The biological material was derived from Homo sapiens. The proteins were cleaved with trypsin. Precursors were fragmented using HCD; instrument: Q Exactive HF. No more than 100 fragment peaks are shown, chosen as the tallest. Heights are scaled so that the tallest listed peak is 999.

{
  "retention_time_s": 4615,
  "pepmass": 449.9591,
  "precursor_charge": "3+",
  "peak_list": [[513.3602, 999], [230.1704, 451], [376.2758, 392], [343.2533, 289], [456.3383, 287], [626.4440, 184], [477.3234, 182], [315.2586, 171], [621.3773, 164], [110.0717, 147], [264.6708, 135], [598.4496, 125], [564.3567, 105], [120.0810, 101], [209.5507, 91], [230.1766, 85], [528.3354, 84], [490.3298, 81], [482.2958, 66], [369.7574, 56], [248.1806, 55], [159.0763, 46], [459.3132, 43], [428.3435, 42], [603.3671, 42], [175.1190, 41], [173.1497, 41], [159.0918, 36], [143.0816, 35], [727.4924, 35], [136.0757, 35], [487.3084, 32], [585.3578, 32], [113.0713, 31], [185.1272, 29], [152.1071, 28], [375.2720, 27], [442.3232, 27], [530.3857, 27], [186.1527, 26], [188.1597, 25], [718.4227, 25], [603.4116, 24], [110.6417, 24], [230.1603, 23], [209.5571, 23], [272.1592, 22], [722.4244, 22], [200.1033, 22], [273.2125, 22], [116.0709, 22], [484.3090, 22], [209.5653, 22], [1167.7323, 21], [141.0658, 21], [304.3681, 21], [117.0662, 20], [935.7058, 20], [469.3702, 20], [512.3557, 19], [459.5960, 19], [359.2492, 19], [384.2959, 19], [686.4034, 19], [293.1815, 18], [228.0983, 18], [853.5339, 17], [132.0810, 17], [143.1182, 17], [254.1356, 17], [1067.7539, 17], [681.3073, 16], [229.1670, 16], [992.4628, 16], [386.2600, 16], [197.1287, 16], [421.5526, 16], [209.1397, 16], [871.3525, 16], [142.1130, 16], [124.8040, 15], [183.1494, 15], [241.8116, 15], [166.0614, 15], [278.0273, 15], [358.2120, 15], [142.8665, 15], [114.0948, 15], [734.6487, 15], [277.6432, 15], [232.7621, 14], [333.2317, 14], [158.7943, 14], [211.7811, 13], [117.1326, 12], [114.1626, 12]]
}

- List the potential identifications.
  1) [+229.1629]-LLGLTGSTK[+229.1629] (99%)

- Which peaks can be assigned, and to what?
  int. TG-H2O: 141.0658
int. TG: 159.0763
y2-H2O++: 230.1603
tag ion: 230.1704
int. GLT: 272.1592
a1+: 315.2586
b1+: 343.2533
y1-NH3+: 359.2492
y1+: 376.2758
a2+: 428.3435
b2+: 456.3383
y2-H2O+: 459.3132
y2+: 477.3234
b3+: 513.3602
y3+: 564.3567
a4+: 598.4496
y4-H2O+: 603.3671
y4+: 621.3773
b4+: 626.4440
y5+: 722.4244
b5+: 727.4924
b7-H2O+: 853.5339

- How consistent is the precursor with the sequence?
  From the calculated m/z, 449.9586, an error of +1.2 ppm follows.

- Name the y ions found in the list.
  y1, y2, y3, y4 and y5.